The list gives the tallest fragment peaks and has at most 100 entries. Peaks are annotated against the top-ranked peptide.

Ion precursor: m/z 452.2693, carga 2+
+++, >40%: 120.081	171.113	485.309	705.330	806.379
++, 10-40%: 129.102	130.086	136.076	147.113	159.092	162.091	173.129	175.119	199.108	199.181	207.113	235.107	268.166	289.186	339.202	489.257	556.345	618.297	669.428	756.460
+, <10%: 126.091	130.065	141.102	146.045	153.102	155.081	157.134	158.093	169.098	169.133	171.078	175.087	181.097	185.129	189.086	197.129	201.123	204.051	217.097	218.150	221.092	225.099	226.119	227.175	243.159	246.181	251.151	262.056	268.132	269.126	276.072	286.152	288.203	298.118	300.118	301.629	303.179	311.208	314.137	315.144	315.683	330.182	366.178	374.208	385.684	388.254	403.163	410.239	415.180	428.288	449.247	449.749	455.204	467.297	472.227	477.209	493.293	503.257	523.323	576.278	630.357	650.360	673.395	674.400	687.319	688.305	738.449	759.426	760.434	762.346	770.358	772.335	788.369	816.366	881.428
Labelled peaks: 147.113 = y1, 218.150 = y2, 289.186 = y3, 388.254 = y4, 485.309 = y5, 243.159 = y5(2+), 556.345 = y6, 669.428 = y7, 756.460 = y8, 235.107 = b2, 129.102 = y1-H2O, 130.086 = y1-NH3, 201.123 = y2-NH3, 738.449 = y8-H2O, 217.097 = b2-H2O, 330.182 = b3-H2O, 207.113 = a2, 268.166 = int(APV), 339.202 = int(APVA), 120.081 = imm. F
Top hit: FSLAPVAAK (prob. 99%)
Chemical formula: C43H70N10O11
Calculated mass: 902.5226 Da
Matched intensity: 35%
Precursor neutral mass: 902.524 Da

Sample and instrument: Proteins were cut into peptides with trypsin. Acquisition: HCD on Q Exactive HF.